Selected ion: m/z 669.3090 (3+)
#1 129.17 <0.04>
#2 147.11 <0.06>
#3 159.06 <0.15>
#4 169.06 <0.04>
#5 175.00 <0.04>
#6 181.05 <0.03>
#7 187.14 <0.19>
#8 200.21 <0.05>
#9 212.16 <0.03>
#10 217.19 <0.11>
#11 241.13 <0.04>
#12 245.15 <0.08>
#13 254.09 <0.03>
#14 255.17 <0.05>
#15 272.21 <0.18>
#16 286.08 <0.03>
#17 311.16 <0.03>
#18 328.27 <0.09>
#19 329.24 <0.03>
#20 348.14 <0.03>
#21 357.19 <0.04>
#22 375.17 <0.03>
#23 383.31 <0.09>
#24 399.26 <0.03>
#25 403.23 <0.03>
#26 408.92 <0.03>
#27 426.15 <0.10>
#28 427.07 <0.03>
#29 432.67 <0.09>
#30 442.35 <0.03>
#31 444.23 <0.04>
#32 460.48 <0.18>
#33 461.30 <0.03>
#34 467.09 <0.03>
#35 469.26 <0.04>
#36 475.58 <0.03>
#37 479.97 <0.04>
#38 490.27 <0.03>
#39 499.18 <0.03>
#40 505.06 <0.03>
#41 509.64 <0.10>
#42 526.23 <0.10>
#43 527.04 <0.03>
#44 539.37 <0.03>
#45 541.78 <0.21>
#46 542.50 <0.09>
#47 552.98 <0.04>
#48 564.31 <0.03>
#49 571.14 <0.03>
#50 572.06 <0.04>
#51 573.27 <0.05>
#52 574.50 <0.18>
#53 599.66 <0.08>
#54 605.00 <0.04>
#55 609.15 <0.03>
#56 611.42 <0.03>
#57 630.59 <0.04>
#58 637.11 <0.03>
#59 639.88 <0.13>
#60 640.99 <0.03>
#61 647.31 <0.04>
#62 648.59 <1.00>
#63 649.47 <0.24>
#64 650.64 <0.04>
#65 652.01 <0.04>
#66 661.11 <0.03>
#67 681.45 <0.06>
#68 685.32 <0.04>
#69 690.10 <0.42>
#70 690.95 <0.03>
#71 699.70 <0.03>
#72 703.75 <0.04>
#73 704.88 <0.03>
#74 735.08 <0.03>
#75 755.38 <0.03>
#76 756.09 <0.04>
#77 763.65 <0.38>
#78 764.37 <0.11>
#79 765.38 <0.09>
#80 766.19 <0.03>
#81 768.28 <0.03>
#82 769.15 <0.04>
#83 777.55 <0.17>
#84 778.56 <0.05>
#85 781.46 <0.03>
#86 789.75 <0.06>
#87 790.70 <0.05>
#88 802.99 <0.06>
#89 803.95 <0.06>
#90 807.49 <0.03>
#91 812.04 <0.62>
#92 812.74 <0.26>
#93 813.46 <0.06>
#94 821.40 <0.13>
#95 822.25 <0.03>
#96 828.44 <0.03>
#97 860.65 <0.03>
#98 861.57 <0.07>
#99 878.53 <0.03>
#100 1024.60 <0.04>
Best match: DAVPFT[Phospho]PFNGDREAHPR
Probability: 0.99
Close rivals: none in contention
Mods: phosphorylation on T6
Error: +10.4 ppm
Backbone bonds with an ion: 6 of 16
From protein: RNA polymerase II transcription factor B subunit 3 (TFB3, Q03290)
Protein positions: 253-269
Labelled peaks: a(2) at 159.06, b(2) at 187.14, y(2) at 272.21, b(3) at 286.08, b(4) at 383.31, y(11)³⁺ at 432.67, y(8)-H2O²⁺ or y(12)-H3PO4³⁺ at 460.48, y(9)²⁺ or b(9)-H2O²⁺ at 526.23, y(14)³⁺ at 574.50, y(10)²⁺ at 599.66, y(11)²⁺ at 648.59, y(12)-H3PO4²⁺ at 690.10, y(13)-H3PO4²⁺ or b(13)²⁺ at 763.65, y(13)²⁺ at 812.74

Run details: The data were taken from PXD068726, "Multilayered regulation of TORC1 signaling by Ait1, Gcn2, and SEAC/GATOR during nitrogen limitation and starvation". Source organism: Saccharomyces cerevisiae. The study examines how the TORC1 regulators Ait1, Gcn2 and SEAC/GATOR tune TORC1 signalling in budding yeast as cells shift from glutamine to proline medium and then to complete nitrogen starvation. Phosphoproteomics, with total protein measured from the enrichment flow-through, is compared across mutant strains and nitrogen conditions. Digestion: trypsin. The spectra were recorded on Orbitrap Fusion Lumos. Fragment tolerance: 0.5 m/z.